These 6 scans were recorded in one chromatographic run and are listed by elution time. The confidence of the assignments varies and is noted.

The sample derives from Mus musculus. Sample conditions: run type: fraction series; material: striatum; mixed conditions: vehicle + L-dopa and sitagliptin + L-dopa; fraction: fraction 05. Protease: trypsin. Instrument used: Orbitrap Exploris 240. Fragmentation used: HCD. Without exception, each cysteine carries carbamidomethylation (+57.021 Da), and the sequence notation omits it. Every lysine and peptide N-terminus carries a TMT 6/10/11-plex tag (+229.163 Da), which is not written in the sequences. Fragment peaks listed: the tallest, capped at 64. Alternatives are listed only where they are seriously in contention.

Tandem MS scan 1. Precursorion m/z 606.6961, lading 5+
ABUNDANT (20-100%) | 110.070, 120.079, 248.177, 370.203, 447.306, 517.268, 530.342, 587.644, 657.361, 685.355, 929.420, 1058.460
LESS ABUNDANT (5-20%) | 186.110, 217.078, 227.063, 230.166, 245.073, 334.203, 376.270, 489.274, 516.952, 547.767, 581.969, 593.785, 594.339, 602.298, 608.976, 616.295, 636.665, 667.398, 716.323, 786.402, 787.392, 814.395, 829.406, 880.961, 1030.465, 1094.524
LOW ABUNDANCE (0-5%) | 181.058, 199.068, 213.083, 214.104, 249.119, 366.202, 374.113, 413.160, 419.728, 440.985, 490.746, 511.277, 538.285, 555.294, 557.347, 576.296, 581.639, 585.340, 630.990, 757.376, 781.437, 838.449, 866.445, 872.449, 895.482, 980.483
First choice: unknown
Measured neutral mass: 3028.444 Da

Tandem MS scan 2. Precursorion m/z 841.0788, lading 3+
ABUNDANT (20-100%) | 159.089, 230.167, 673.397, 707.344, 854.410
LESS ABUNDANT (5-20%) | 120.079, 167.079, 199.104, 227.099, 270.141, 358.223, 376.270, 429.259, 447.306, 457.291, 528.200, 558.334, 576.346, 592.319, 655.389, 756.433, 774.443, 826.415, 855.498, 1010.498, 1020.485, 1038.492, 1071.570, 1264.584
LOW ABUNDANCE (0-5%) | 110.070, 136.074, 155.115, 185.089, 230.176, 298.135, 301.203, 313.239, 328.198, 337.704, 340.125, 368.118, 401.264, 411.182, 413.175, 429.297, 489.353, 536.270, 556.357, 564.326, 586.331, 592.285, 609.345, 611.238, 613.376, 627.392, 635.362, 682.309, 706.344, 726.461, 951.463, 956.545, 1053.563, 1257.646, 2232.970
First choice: not identified
Measured neutral mass: 2520.215 Da

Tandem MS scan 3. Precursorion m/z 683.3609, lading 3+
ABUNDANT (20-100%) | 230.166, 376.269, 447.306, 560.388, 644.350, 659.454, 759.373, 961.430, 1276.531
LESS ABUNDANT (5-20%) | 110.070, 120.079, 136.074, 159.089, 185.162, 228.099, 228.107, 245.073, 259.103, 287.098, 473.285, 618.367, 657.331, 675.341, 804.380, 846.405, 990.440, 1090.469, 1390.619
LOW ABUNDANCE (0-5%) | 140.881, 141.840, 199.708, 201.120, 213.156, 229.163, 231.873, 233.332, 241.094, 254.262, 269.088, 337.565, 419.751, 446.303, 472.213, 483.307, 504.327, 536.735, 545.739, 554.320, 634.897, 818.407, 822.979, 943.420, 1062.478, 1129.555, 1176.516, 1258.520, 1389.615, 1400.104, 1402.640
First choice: no reliable match
Measured neutral mass: 2047.061 Da

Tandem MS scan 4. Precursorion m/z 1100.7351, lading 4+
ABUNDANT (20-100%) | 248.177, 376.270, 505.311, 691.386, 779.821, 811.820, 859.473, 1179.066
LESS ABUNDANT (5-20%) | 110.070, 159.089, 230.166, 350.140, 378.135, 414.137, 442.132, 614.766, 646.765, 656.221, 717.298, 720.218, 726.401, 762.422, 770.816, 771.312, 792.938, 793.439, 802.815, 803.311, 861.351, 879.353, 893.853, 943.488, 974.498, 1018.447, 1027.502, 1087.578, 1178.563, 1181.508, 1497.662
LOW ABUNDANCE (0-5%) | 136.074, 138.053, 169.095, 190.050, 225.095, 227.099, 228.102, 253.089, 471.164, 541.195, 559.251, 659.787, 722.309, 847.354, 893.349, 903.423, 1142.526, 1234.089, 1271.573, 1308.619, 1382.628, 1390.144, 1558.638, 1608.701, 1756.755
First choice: no peptide assigned
Measured neutral mass: 4398.911 Da

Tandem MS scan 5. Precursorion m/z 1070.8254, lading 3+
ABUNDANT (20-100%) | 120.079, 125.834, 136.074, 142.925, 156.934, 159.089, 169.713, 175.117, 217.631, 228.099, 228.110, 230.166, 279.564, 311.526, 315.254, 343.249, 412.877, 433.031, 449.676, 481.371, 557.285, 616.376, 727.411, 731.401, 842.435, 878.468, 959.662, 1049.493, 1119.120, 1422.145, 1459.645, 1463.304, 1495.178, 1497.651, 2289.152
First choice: LTTADFCEYLFQAEDRDDM[Oxidation]LGWIR, toss-up, 60%
Measured neutral mass: 3209.454 Da
Identified fragments: 731.401 is b5; 727.411 is y6-CH4SO; 230.166 is whole tag; 175.117 is y1; 1049.493 is prec-CH4SO+++; 136.074 is immonium Y; 842.435 is y7-CH4SO; 343.249 is b1; 120.079 is immonium F; 878.468 is b6; 315.254 is a1; 159.089 is immonium W; 616.376 is b4

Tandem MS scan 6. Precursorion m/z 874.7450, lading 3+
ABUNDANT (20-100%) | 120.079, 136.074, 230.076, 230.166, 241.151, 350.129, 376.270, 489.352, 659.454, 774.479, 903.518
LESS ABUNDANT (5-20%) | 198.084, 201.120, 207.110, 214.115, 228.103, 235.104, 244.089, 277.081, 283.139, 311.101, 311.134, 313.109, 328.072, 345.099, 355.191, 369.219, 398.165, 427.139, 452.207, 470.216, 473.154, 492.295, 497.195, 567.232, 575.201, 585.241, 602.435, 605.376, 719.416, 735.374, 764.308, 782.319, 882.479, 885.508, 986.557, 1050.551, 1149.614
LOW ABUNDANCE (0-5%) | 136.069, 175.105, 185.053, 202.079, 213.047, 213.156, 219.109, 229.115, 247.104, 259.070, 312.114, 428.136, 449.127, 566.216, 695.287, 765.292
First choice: unidentified
Measured neutral mass: 2621.213 Da